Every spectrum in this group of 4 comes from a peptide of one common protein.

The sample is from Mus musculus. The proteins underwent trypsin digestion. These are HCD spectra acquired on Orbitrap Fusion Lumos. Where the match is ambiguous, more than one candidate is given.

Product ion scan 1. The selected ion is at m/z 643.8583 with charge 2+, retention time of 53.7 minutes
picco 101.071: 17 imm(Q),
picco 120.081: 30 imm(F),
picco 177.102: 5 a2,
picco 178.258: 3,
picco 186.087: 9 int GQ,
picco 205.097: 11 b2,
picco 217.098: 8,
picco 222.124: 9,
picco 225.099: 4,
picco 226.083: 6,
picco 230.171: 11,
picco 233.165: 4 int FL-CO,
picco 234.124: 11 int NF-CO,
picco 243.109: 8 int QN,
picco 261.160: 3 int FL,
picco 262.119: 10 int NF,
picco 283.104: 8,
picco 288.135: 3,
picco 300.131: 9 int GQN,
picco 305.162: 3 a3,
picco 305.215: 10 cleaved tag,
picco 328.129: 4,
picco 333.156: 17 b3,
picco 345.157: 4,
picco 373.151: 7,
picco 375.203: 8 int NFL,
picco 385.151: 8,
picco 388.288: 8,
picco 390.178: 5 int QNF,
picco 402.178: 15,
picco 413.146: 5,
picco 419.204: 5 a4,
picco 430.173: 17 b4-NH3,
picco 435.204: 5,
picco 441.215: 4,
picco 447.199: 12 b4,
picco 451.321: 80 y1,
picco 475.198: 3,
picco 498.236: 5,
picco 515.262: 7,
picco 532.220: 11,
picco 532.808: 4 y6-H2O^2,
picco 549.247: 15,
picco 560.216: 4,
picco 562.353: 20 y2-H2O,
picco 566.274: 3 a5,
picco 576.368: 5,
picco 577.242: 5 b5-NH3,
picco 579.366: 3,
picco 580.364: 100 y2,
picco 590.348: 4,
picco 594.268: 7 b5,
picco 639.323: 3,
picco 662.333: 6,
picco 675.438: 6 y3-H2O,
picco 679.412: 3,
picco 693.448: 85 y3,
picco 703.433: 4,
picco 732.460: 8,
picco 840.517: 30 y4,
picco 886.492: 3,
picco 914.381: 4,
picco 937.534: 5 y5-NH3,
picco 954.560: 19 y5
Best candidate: FGQNFLEK[+304.2071] - 0.99

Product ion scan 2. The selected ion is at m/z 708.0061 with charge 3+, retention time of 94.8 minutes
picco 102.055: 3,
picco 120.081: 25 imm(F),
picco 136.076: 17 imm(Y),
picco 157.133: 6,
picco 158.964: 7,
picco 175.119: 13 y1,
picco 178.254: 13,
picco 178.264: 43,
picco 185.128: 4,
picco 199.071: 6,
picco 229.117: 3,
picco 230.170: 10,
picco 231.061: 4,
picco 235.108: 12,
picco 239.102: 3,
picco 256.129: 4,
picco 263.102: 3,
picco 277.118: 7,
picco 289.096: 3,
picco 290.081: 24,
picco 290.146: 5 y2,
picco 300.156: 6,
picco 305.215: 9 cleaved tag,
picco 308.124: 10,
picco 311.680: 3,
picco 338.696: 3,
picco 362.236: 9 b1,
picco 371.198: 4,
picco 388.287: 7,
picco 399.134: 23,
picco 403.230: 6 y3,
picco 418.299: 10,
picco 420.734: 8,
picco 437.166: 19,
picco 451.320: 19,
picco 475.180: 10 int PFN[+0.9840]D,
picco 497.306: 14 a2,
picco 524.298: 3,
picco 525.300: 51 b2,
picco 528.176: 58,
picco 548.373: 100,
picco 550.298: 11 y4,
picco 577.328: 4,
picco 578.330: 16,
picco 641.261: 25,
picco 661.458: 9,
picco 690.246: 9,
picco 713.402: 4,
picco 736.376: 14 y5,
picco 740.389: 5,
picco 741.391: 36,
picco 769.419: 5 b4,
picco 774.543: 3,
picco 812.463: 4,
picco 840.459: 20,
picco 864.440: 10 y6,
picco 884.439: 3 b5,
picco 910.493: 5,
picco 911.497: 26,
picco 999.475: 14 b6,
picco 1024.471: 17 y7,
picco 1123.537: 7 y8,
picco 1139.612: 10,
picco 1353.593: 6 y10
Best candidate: [+304.2071]-GYPFN[+0.9840]DVC[+57.0215]QWFIDR - 0.99

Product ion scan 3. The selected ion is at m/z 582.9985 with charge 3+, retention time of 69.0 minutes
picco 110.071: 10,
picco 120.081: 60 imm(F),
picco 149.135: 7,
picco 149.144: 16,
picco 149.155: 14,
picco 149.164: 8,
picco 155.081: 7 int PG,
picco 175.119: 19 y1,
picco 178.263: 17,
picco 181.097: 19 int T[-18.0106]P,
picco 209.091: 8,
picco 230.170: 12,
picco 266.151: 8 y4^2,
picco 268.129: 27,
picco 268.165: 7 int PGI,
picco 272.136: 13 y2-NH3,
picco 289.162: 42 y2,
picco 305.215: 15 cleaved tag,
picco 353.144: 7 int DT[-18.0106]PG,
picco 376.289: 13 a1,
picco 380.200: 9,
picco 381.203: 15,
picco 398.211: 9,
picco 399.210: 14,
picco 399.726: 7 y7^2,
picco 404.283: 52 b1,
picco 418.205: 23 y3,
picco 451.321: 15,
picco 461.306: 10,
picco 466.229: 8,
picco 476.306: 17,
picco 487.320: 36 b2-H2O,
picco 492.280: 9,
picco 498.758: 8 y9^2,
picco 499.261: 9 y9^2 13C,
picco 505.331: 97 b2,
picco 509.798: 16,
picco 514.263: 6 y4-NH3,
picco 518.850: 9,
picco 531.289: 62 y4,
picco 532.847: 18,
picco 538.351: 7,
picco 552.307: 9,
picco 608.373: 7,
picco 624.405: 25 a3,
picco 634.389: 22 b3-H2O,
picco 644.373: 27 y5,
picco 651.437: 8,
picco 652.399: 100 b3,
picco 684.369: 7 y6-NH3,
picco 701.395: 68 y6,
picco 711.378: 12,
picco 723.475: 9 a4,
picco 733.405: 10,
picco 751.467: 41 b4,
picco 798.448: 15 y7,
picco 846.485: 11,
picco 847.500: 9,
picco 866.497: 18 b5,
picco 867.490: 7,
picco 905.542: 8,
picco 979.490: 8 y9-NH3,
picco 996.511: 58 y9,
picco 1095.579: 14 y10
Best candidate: [+304.2071]-VTFVDT[-18.0106]PGIIENR - 0.85

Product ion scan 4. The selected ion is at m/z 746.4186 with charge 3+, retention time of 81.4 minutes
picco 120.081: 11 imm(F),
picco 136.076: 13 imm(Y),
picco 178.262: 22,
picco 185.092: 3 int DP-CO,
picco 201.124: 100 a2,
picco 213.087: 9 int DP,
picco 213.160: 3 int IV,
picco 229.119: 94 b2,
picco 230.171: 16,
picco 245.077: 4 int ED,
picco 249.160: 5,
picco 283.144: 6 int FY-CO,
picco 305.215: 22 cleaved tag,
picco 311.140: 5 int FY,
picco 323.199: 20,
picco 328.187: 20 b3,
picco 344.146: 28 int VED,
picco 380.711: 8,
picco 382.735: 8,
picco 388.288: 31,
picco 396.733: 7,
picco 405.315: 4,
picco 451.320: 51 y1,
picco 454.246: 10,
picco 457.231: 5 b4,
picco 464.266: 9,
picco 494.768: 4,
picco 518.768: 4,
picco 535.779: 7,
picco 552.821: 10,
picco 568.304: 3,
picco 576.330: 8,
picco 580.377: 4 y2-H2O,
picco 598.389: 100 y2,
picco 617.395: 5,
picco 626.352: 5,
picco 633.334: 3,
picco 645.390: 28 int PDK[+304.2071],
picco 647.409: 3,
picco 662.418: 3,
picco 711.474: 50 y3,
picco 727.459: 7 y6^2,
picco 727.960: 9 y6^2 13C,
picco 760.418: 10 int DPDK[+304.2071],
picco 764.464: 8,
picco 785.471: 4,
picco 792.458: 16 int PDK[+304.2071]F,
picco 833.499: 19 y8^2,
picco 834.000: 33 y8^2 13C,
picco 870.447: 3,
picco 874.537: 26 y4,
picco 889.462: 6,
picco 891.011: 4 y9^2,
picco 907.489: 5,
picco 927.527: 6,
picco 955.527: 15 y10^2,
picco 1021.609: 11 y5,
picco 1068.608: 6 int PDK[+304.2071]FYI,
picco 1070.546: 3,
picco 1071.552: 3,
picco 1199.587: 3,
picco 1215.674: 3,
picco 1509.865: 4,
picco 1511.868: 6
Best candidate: DIVEDPDK[+304.2071]FYIFK[+304.2071] - 0.99

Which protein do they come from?
Sarcalumenin (Srl, Q7TQ48).

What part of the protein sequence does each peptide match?
FGQNFLEK (164-171), VTFVDTPGIIENR (185-197), GYPFNDVCQWFIDR (203-216), DIVEDPDKFYIFK (369-381).

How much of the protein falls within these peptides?
The peptides include 48 of the 472 residues of the protein (10%).